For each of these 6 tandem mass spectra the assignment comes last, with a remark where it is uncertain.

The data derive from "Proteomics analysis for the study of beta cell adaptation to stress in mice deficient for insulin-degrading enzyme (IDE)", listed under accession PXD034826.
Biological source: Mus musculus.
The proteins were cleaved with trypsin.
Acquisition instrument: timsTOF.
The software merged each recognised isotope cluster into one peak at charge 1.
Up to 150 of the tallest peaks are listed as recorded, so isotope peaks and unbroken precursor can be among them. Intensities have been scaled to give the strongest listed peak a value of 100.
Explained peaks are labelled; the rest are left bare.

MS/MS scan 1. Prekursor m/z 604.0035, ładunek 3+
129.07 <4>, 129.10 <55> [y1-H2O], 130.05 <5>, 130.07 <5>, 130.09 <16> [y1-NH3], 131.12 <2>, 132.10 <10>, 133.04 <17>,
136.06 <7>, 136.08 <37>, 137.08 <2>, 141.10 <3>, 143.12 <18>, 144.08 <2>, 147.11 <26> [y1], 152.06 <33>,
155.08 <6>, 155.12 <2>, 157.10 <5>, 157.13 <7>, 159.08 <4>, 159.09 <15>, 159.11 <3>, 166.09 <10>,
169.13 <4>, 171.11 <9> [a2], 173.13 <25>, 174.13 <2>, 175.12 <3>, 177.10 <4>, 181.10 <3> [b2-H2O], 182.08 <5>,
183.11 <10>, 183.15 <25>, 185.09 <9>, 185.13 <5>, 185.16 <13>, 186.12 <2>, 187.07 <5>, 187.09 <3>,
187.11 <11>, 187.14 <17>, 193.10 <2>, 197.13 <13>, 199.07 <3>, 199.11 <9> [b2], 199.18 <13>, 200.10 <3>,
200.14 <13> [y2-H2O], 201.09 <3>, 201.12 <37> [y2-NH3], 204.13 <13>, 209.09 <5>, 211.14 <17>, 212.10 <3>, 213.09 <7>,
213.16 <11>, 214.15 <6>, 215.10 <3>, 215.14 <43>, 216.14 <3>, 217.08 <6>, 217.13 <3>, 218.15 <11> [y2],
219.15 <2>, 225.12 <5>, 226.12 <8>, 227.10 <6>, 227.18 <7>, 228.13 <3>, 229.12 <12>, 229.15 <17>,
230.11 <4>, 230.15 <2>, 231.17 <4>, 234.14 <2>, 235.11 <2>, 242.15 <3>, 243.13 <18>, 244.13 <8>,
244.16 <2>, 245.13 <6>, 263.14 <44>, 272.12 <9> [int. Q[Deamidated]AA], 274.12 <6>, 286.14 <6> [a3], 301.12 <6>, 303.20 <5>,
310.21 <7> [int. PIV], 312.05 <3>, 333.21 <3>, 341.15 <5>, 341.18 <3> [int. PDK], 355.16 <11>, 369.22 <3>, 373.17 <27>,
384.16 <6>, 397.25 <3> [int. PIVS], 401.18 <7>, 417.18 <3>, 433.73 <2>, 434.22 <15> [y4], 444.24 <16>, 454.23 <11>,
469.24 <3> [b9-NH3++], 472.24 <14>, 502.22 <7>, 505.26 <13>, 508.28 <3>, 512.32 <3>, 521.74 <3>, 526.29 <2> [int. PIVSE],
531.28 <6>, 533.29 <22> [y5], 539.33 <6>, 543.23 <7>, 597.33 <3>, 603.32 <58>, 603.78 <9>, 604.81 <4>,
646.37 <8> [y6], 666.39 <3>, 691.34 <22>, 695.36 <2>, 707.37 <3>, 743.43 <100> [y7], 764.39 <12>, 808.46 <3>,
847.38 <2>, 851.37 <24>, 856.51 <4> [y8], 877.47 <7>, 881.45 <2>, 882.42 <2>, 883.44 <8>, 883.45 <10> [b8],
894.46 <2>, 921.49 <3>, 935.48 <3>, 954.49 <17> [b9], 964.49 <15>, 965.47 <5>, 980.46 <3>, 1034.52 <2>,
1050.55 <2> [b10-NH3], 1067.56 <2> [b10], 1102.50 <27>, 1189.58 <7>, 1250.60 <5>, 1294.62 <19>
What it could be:
1) TPDKLQQ[Deamidated]AALPIVSEAK (confidence 0.55)
2) TPDKLQ[Deamidated]QAALPIVSEAK (confidence 0.40)
Localization is not certain.
Species: Mus musculus

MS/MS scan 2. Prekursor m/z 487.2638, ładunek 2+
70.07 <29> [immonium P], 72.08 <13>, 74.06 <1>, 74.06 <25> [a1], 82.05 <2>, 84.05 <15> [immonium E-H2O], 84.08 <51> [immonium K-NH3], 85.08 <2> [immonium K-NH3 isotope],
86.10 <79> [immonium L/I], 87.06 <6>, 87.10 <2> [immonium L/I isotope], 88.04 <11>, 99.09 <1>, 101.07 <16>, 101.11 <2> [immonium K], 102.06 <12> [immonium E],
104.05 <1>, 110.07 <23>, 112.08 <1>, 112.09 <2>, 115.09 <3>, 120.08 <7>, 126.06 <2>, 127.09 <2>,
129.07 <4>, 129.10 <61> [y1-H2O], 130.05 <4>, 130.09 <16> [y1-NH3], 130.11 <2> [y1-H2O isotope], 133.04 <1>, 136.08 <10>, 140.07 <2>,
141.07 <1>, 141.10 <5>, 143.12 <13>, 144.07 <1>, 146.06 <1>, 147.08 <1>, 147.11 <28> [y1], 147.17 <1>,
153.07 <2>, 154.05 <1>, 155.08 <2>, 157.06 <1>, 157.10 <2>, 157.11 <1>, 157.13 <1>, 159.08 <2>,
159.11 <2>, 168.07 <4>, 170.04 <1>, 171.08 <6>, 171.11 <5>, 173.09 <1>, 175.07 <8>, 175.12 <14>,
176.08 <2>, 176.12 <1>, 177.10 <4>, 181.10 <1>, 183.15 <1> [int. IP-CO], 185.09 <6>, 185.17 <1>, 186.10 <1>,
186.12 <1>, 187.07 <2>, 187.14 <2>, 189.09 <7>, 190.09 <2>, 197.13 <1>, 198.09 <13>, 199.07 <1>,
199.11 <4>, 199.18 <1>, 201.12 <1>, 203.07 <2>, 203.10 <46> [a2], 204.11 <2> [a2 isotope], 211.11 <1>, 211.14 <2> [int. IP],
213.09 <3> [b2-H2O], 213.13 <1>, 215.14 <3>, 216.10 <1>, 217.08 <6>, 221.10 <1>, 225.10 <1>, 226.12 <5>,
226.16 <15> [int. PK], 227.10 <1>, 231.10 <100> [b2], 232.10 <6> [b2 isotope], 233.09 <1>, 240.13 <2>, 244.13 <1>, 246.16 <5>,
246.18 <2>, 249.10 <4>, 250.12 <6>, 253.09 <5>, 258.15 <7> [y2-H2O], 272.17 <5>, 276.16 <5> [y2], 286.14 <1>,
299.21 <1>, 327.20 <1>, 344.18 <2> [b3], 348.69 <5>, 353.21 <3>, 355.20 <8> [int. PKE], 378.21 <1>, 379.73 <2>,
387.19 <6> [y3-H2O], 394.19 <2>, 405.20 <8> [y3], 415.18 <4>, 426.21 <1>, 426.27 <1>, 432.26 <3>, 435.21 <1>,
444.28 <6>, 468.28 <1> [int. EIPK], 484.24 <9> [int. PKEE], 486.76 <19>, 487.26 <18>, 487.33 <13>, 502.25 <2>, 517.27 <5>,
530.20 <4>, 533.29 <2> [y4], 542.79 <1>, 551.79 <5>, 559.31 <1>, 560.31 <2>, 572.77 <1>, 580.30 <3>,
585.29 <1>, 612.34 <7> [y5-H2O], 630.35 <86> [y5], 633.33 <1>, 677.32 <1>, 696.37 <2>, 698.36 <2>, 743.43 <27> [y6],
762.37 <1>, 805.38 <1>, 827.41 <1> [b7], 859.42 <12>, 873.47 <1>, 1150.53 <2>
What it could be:
1) TEIPKEEK (confidence 0.99)
Backbone bonds with an ion: 6 of 7
Species: Mus musculus

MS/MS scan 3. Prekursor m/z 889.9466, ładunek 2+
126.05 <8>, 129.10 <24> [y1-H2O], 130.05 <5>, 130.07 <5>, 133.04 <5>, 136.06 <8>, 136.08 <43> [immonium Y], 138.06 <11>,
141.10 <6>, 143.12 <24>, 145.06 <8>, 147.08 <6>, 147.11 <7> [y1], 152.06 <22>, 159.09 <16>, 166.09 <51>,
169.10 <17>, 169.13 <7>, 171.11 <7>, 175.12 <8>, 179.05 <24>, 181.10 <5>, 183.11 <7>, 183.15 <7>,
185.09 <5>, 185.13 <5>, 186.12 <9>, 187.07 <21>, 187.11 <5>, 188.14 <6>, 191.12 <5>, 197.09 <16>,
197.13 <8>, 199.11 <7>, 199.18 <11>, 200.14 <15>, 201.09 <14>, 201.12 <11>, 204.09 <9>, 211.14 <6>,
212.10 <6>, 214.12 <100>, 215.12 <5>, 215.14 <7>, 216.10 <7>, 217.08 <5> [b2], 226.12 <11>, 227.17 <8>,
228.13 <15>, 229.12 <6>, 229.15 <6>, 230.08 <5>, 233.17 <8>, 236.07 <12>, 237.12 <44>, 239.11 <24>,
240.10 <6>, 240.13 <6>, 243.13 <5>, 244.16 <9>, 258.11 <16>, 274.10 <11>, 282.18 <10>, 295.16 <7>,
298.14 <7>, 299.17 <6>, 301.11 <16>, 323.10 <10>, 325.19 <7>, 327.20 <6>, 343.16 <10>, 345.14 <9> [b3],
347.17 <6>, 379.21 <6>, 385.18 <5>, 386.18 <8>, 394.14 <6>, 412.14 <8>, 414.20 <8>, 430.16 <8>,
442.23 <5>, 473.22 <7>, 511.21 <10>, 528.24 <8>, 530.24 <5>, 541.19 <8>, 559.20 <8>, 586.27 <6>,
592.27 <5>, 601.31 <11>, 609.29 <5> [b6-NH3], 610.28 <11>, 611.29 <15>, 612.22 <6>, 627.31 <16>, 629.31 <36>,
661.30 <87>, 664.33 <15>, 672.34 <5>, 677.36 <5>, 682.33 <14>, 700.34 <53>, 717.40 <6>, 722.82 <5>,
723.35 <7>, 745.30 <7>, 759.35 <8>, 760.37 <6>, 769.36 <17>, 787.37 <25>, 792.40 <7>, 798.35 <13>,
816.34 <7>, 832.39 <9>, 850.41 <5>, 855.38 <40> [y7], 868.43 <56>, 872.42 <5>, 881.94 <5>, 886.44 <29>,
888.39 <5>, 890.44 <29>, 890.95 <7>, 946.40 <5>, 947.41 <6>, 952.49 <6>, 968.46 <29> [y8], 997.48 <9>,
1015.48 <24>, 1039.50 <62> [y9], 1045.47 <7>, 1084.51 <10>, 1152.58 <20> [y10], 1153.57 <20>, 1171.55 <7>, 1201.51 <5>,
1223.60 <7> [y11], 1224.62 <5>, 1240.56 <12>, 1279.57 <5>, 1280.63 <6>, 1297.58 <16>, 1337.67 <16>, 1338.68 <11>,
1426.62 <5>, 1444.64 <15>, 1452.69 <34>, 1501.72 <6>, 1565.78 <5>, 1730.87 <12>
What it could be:
1) ESQLPALAIYESVDDK isolated at M+1 (confidence 0.60)
2) none of these (confidence 0.40)

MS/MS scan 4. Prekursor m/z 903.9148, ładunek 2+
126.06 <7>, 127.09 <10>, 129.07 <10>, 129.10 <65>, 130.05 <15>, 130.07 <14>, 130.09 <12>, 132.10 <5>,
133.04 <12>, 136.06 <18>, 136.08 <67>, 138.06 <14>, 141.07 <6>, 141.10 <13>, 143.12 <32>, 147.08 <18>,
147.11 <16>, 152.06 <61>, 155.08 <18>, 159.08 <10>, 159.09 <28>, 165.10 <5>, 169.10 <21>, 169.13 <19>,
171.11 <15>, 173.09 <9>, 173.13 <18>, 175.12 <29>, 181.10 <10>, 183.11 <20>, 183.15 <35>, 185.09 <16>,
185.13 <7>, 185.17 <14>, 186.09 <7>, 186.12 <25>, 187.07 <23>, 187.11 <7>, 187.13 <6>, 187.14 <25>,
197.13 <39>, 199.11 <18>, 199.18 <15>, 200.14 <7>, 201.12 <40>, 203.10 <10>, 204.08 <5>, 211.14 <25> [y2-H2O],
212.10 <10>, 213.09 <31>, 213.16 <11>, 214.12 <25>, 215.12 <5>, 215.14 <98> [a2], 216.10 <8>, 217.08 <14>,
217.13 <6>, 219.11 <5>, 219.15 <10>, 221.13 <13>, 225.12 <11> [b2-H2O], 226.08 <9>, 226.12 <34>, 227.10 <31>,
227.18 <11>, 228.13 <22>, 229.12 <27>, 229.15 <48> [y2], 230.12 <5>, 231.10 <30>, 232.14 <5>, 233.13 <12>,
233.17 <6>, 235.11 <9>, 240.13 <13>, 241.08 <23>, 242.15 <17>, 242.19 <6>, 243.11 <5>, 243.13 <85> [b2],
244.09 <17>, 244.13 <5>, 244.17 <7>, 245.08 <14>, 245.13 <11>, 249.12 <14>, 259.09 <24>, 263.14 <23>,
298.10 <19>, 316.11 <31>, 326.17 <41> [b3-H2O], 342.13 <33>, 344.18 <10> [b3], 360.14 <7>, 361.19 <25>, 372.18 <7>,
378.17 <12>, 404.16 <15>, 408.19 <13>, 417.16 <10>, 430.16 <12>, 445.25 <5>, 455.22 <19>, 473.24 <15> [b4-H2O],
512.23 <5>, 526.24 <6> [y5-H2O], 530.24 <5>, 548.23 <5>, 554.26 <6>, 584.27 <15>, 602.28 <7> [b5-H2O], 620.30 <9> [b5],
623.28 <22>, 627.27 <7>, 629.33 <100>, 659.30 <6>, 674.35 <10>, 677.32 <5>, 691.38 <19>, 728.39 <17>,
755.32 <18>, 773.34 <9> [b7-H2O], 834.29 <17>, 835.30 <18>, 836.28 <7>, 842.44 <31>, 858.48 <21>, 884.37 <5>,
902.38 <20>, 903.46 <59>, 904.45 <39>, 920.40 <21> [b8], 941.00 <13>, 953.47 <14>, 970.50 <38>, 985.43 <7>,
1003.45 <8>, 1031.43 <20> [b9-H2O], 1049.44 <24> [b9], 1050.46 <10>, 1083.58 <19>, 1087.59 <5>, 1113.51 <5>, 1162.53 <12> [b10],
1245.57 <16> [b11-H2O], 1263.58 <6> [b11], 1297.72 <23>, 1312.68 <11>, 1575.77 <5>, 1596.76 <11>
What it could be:
1) EITFENGEELTEEGLP (confidence 0.85)
2) none of these (confidence 0.15)
Backbone bonds with an ion: 8 of 15
Species: Mus musculus

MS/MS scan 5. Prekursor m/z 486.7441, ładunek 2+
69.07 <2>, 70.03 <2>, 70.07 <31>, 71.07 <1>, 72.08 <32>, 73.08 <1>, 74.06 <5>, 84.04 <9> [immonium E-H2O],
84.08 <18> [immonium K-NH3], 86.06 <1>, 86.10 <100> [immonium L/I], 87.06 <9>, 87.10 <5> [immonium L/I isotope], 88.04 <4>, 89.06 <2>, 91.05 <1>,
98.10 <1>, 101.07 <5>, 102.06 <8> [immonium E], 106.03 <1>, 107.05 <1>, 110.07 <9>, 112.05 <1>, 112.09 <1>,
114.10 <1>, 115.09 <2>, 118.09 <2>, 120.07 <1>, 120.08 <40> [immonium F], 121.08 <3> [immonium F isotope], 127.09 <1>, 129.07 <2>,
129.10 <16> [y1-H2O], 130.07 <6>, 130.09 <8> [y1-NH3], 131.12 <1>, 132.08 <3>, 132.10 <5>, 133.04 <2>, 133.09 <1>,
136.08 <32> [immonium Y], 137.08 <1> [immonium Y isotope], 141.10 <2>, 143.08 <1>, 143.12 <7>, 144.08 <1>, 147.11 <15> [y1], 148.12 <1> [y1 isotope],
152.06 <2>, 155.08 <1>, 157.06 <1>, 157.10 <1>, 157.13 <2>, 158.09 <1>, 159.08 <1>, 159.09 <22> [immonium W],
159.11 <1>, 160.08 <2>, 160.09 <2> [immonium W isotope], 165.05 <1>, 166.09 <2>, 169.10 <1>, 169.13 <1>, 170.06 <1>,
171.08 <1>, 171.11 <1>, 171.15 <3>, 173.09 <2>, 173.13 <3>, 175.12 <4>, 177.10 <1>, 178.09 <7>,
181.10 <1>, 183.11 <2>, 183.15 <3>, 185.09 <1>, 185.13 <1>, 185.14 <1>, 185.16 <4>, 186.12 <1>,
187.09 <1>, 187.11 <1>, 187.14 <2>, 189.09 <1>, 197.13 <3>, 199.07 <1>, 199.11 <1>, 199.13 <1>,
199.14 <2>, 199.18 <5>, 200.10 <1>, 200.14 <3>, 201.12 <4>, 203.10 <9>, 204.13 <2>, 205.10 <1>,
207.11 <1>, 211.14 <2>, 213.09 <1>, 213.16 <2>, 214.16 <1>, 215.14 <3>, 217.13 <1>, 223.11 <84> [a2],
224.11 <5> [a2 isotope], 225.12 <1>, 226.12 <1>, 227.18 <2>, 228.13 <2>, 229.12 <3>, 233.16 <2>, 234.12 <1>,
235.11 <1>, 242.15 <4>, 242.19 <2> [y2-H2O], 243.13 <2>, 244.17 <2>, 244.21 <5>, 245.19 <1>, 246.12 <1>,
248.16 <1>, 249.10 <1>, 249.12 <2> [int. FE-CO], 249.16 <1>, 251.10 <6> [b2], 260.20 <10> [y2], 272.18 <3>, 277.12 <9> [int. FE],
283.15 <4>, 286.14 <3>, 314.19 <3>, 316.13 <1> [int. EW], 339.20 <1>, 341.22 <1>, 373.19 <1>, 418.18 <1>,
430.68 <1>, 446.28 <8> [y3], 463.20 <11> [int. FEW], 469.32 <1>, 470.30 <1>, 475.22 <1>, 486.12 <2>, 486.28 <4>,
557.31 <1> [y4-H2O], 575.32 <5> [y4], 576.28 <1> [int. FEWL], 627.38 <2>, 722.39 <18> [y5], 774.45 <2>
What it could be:
1) SYFEWLK (confidence 0.85)
2) none of these (confidence 0.15)
Backbone bonds with an ion: 5 of 6
Species: Mus musculus

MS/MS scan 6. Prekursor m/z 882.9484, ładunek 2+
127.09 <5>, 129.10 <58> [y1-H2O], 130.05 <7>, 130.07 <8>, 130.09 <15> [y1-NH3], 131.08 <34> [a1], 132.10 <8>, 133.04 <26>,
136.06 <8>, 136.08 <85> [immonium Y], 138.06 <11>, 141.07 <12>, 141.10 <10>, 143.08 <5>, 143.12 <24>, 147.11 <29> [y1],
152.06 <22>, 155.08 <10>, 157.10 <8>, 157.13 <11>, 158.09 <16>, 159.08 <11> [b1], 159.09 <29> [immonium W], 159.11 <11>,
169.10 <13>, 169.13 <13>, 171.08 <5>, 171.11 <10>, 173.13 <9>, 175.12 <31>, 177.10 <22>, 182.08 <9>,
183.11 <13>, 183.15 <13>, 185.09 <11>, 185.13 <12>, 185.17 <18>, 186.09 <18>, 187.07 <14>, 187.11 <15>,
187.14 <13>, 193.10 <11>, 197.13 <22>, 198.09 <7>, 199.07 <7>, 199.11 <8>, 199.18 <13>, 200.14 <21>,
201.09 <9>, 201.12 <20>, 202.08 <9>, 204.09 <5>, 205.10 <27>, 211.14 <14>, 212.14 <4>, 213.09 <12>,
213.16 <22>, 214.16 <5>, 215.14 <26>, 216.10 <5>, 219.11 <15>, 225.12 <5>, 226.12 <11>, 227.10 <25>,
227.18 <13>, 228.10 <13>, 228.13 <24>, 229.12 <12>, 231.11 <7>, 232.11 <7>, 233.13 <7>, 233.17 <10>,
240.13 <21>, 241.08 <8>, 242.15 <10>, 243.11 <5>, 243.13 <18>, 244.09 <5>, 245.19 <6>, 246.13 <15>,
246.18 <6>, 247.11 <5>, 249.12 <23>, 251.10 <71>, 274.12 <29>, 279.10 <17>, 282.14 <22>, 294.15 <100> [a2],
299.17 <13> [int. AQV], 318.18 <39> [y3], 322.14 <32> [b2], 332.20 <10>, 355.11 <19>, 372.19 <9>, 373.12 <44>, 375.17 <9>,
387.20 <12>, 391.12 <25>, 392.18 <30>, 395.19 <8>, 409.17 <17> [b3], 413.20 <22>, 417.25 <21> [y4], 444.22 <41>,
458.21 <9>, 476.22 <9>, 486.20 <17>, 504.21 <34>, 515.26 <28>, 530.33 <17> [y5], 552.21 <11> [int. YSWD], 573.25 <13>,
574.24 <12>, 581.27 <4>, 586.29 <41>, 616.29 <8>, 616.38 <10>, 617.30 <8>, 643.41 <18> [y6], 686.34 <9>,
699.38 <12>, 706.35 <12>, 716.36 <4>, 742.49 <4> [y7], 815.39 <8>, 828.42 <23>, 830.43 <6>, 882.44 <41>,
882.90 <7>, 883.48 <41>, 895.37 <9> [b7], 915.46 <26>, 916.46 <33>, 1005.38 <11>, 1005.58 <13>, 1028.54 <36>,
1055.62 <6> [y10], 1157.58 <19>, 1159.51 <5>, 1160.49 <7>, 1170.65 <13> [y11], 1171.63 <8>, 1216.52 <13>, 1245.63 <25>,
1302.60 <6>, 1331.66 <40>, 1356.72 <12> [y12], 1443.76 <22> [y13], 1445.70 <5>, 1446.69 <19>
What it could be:
1) [Carbamidomethyl]-TYSWDNAQVILVGNK (confidence 0.35)
2) [Carbamidomethyl]-TYSWDNAQVLLVGNK (confidence 0.35)
3) none of these (confidence 0.30)
Mass alone cannot separate the I and L versions.